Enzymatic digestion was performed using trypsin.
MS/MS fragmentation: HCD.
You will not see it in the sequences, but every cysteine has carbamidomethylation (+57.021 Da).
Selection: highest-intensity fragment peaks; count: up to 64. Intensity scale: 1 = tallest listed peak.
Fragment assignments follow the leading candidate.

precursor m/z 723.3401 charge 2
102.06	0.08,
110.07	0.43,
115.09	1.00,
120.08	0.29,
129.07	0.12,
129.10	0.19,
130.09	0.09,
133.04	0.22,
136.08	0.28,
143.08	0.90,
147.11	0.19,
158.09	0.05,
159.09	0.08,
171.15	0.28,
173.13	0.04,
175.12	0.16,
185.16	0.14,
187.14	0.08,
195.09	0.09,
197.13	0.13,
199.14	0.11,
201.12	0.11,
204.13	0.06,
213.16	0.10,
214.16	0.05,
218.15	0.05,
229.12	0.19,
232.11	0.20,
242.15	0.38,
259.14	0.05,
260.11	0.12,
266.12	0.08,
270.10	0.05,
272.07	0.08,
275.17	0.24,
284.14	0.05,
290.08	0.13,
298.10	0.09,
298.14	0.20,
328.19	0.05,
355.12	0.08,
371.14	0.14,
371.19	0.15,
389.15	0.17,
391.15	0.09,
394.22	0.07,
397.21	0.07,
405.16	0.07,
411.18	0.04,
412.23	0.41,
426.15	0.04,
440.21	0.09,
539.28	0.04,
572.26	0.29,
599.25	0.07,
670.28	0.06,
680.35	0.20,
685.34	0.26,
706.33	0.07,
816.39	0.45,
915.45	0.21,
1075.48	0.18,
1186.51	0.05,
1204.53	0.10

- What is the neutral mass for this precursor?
  Result 1444.666 Da; calc: (m/z − 1.00728) × 2.

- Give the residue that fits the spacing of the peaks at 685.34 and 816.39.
  The peaks are 131.05 apart, matching methionine (M) with residue mass 131.04.

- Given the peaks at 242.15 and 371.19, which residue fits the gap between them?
  The gap is 129.04, which matches glutamate (E), residue mass 129.04.

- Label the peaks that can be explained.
  - imm. E, 102.06
- imm. H, 110.07
- a1, 115.09
- internal GA, 129.07
- y1-H2O, 129.10
- y1-NH3, 130.09
- imm. C(cam), 133.04
- b1, 143.08
- y1, 147.11
- internal HG, 195.09
- y2-NH3, 201.12
- a2, 214.16
- y2, 218.15
- internal VE, 229.12
- internal CV-CO, 232.11
- b2, 242.15
- internal CV, 260.11
- internal HGA, 266.12
- internal CH-CO, 270.10
- internal EC-H2O, 272.07
- y3, 275.17
- internal EC, 290.08
- internal CH, 298.10
- internal CHG, 355.12
- internal VEC-H2O, 371.14
- b3, 371.19
- internal VEC, 389.15
- internal CVM, 391.15
- y4-H2O, 394.22
- internal MLC, 405.16
- internal LCH, 411.18
- y4, 412.23
- internal CHGA, 426.15
- y5, 572.26
- y6, 685.34
- y7, 816.39
- y8, 915.45
- y9, 1075.48
- y10-H2O, 1186.51
- y10, 1204.53

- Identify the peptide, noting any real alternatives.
  1. [+43.0058]-VVECVMLCHGAK [99%]

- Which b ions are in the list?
  b1, b2 and b3.

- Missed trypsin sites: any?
  Zero missed sites.